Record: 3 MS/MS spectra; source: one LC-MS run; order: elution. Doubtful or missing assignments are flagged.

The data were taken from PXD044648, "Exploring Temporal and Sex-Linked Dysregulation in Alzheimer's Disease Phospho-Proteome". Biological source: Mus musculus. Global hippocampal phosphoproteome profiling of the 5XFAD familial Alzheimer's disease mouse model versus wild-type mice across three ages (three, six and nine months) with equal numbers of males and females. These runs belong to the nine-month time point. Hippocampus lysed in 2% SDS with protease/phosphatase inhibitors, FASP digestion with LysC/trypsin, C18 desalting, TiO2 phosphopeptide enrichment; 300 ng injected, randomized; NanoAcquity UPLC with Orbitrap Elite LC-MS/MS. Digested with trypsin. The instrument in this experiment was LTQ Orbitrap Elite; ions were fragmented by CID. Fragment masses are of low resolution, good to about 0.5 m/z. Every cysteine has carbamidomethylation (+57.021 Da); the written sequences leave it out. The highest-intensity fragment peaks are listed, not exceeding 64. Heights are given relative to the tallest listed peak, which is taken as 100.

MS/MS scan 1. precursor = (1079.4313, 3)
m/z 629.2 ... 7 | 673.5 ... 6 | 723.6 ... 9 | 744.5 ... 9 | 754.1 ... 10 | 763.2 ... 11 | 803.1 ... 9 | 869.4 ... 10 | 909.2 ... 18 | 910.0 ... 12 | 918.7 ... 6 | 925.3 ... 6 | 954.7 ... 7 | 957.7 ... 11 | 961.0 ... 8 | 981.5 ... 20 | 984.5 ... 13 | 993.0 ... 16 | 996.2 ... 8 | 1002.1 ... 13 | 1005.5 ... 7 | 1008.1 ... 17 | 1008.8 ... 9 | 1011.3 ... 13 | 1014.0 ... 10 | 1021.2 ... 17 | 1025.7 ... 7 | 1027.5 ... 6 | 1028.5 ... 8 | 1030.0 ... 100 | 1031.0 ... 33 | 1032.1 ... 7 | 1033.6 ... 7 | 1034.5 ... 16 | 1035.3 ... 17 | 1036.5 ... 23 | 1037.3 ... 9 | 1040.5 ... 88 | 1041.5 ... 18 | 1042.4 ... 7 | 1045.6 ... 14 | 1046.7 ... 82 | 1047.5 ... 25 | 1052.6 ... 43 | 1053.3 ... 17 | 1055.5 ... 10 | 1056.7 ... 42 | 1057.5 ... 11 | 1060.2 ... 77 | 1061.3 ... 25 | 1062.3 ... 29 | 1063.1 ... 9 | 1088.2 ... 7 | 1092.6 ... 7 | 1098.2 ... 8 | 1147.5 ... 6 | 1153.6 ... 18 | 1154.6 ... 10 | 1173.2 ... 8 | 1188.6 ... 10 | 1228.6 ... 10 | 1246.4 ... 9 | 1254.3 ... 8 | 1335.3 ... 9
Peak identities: 803.1 is y14^2 | 925.3 is b8-H2O | 981.5 is y17^2 | 1014.0 is b18^2 | 1046.7 is p-H3PO4^3 | 1098.2 is y20-H3PO4^2 | 1228.6 is y21^2
Leading candidate: EEDGSFDYSDEDNKPLQGS[+79.9663]QTS[+79.9663]LDGTIK selected as M+1
Reliability: 15%
Other contenders: EEDGSFDYSDEDNKPLQGS[+79.9663]QTSLDGT[+79.9663]IK selected as M+1 [5%]; EEDGSFDYSDEDNKPLQGS[+79.9663]QT[+79.9663]SLDGTIK selected as M+1 [5%]; something unlisted [75%]
The fragments leave the site open.

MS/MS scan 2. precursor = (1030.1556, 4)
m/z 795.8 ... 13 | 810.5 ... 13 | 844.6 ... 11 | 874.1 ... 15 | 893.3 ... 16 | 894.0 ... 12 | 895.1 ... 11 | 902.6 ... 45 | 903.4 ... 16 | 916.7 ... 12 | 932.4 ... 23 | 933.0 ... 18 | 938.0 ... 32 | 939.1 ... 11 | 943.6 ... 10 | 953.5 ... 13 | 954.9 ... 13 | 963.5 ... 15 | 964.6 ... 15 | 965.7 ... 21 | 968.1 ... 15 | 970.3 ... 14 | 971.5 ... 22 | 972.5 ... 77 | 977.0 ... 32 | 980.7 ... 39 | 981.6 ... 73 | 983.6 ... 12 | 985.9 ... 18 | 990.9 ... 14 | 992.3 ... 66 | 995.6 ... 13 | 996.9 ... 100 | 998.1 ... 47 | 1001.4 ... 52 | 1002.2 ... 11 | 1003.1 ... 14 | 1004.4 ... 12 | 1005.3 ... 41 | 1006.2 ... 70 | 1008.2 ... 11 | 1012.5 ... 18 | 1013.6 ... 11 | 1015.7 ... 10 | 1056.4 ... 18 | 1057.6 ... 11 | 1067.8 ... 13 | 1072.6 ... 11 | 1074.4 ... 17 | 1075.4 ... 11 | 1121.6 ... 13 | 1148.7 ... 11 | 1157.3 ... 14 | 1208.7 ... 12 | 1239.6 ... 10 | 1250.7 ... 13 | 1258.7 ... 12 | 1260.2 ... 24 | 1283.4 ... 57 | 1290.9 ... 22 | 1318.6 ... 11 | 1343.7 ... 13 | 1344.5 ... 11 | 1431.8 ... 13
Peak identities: 902.6 is y16^2 | 938.0 is y17^2 | 1005.3 is p-H3PO4^4 | 1074.4 is b11 | 1075.4 is b11 13C | 1260.2 is y22^2 | 1318.6 is b13 | 1343.7 is y23^2 | 1431.8 is b14
Leading candidate: AASGITNQMSIDELS[+79.9663]PCEEEAPSS[+79.9663]PAEDEHNQNGNLD selected as M+1
Reliability: 50%
Other contenders: AASGITNQMSIDELS[+79.9663]PCEEEAPSS[+79.9663]PAEDEHNQN[+0.9840]GNLD [15%]; AASGITNQMSIDELS[+79.9663]PCEEEAPS[+79.9663]SPAEDEHNQNGNLD selected as M+1 [10%]; something unlisted [25%]

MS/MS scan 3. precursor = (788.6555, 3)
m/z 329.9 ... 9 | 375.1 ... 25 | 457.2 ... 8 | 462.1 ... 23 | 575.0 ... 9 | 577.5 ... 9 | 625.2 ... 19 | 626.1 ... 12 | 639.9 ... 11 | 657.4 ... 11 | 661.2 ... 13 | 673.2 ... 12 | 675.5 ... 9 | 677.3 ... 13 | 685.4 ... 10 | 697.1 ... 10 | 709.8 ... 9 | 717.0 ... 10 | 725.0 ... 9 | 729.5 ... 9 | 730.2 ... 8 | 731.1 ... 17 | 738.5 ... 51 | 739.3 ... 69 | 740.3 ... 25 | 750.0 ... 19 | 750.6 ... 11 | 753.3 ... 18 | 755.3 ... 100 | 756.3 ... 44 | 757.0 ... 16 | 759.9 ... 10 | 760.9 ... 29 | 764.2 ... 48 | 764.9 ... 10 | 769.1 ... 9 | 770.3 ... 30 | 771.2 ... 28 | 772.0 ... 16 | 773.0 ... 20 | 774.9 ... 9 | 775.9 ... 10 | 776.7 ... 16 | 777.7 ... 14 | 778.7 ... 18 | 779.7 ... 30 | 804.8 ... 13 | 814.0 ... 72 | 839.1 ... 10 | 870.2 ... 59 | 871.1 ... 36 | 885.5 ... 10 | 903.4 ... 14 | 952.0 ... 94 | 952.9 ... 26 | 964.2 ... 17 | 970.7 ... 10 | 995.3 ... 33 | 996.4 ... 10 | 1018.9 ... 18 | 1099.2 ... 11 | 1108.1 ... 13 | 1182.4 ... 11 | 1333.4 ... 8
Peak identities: 375.1 is y3 | 462.1 is y4 | 625.2 is y5 | 738.5 is y6 | 764.2 is b13^2 | 814.0 is b14^2 | 870.2 is b15^2 | 952.0 is b16^2 | 995.3 is b17^2 | 1108.1 is b19^2 | 1182.4 is b10 or y10
Leading candidate: LENEGS[+79.9663]DEDIETDVLYSPQM
Reliability: 85%
Other contenders: something unlisted [15%]
Mods: phosphorylation on S6
Theoretical neutral mass: 2362.9400 Da
Precursor mass error: +2.0 ppm
Protein's organism: Mus musculus